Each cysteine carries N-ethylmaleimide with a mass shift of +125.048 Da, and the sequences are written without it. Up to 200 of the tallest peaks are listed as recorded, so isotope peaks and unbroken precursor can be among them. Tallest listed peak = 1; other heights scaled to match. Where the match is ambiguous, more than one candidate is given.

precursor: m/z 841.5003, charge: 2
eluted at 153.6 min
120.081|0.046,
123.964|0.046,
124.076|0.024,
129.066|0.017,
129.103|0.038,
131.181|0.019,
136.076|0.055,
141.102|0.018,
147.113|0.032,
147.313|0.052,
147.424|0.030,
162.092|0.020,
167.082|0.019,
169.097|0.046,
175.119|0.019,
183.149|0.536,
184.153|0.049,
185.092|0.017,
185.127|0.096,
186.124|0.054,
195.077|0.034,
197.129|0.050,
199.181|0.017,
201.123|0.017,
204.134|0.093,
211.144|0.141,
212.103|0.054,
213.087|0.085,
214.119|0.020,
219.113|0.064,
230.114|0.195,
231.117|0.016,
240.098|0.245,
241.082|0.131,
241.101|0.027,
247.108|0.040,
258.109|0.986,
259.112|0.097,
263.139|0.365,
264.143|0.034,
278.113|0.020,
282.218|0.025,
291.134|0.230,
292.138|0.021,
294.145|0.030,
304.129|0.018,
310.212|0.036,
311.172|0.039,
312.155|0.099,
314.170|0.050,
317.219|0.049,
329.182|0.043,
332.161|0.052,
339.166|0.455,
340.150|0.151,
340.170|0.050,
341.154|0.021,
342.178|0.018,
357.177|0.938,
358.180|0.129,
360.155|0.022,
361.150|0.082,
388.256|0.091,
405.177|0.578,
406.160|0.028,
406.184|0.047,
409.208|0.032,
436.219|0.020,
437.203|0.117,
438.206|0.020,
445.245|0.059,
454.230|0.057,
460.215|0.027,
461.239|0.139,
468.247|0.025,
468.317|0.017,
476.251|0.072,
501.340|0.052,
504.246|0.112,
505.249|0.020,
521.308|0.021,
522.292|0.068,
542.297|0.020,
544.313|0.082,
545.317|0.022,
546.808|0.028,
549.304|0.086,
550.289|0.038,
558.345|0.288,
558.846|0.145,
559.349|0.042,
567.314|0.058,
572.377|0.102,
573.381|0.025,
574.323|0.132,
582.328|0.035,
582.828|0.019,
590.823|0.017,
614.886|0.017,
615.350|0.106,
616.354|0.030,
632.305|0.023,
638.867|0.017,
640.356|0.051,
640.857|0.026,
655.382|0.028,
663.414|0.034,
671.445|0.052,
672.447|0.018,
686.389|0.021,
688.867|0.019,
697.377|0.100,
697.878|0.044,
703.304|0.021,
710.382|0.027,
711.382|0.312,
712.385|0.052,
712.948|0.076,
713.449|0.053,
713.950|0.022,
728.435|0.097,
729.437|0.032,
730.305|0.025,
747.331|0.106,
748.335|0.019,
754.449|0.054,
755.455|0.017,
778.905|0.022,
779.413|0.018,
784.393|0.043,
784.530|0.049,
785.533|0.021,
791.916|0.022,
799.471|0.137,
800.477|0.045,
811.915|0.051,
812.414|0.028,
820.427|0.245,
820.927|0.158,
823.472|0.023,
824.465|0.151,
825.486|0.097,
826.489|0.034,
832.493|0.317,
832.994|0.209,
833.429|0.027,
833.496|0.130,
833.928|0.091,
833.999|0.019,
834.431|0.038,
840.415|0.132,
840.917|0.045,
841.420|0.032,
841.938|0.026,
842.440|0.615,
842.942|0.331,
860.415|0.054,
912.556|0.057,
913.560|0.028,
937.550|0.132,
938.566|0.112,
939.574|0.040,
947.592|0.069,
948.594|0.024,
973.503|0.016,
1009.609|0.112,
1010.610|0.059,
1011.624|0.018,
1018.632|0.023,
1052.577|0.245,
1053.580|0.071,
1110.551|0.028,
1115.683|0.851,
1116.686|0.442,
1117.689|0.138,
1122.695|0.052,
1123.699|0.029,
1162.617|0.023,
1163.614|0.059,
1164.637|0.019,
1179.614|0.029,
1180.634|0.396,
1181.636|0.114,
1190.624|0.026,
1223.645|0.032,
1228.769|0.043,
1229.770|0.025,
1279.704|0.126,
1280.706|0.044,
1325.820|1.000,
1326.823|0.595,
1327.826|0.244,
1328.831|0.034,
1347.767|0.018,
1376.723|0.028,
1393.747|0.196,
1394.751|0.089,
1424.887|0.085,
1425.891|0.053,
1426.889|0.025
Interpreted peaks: 147.113 [y1] | 204.134 [y2] | 317.219 [y3] | 388.256 [y4] | 501.340 [y5] | 572.377 [y6] | 671.445 [y7] | 784.530 [y8] | 947.592 [y9] | 1018.632 [y10] | 1115.683 [y11] | 558.345 [y11^2] | 1228.769 [y12] | 614.886 [y12^2] | 1325.820 [y13] | 663.414 [y13^2] | 1424.887 [y14] | 712.948 [y14^2] | 258.109 [b2] | 357.177 [b3] | 454.230 [b4] | 567.314 [b5] | 129.103 [y1-18] | 186.124 [y2-18] | 240.098 [b2-18] | 241.082 [b2-17] | 339.166 [b3-18] | 340.150 [b3-17] | 436.219 [b4-18] | 437.203 [b4-17] | 549.304 [b5-18] | 550.289 [b5-17] | 1164.637 [b11-17] | 1347.767 [b13-18] | 230.114 [a2] | 329.182 [a3] | 832.493 [parent-18^2] | 141.102 [int. PA-28] | 169.097 [int. PA] | 183.149 [int. PI-28] | 185.127 [int. AI] | 197.129 [int. VP] | 211.144 [int. PI] | 310.212 [int. VPI] | 332.161 [int. PAY] | 445.245 [int. IPAY] | 542.297 [int. PIPAY] | 544.313 [int. PAYLV] | 615.350 [int. PAYLVA] | 655.382 [int. PIPAYL] | 136.076 [immonium Y] | 184.153 [int. PI-28 isotope] | 231.117 [a2 isotope] | 241.101 [b2-18 isotope] | 259.112 [b2 isotope] | 340.170 [b3-18 isotope] | 341.154 [b3-17 isotope] | 358.180 [b3 isotope] | 438.206 [b4-17 isotope] | 545.317 [int. PAYLV isotope] | 558.846 [y11^2 isotope] | 559.349 [y11^2 2nd isotope] | 573.381 [y6 isotope] | 616.354 [int. PAYLVA isotope] | 672.447 [y7 isotope] | 713.449 [y14^2 isotope] | 713.950 [y14^2 2nd isotope] | 785.533 [y8 isotope] | 832.994 [parent-18^2 isotope] | 833.496 [parent-18^2 2nd isotope] | 833.999 [parent-18^2 3rd isotope] | 948.594 [y9 isotope] | 1116.686 [y11 isotope] | 1117.689 [y11 2nd isotope] | 1229.770 [y12 isotope] | 1326.823 [y13 isotope] | 1327.826 [y13 2nd isotope] | 1328.831 [y13 3rd isotope] | 1425.891 [y14 isotope] | 1426.889 [y14 2nd isotope]
Match: QEVPIPAYLVAIAIGK (prob. 0.99)
Chemical formula: C80H132N18O21; Monoisotopic mass: 1680.9814 Da; Mass error: +2.7 ppm; Explained intensity: 56%; Backbone bonds with an ion: 14 of 15; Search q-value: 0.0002; Order taken from the database: Q1-E2

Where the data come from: This sample is of Drosophila melanogaster origin. The sample: strain: S2R+; material: cells; silac mix: Hakai knockdown (heavy) vs lacZ control knockdown (light), forward. Proteins were proteolysed with trypsin. Fragmentation: HCD; instrument: Q Exactive Plus.